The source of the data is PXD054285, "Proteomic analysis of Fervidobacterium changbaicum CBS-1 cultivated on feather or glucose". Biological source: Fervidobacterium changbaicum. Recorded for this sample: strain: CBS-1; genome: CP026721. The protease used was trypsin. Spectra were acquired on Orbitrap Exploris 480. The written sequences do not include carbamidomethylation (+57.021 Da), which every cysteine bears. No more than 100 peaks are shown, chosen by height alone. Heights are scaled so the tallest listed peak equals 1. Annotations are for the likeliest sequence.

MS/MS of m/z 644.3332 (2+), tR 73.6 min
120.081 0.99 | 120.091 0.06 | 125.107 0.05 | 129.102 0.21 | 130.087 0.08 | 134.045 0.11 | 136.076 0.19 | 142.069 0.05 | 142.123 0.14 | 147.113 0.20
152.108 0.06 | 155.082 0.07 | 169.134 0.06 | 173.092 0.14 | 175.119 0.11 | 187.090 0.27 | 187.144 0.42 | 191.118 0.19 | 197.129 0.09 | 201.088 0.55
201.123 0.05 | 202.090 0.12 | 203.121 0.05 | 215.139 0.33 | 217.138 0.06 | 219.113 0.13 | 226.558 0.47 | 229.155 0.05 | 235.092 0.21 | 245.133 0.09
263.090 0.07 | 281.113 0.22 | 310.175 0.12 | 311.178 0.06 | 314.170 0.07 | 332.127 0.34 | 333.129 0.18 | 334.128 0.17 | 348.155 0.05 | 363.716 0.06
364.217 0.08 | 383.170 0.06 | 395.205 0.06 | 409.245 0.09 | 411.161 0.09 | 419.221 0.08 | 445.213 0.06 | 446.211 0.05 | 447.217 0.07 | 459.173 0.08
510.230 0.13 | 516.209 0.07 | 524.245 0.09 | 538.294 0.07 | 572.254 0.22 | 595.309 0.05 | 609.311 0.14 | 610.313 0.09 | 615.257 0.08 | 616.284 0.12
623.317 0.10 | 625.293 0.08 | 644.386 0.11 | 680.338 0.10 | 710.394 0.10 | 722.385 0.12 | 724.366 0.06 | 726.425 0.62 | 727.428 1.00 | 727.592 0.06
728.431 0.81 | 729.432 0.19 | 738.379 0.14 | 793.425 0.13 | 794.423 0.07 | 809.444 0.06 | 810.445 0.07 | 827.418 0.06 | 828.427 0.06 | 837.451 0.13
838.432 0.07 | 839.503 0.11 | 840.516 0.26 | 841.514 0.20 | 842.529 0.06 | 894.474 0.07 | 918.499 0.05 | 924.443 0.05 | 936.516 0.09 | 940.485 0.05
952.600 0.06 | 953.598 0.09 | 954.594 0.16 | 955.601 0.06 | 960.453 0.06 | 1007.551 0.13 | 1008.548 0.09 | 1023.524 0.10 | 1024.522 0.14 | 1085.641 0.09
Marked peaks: y1 (134.05); y2 (281.11); y9 (960.45); b2 (215.14); b7 (738.38); b8 (837.45); b8++ (419.22); b9 (936.52); b10 (1007.55); b2-H2O (197.13); b9-H2O (918.50); a2 (187.14); int. TGHV (395.21); int. DTGH (411.16); immonium F (120.08); b10 isotope (1008.55)
Candidate peptides:
1. LTIDTGHVVAFD (tentative, 50%)
2. ITIDTGHVVAFD (doubtful, 30%)
3. anything else (doubtful, 20%)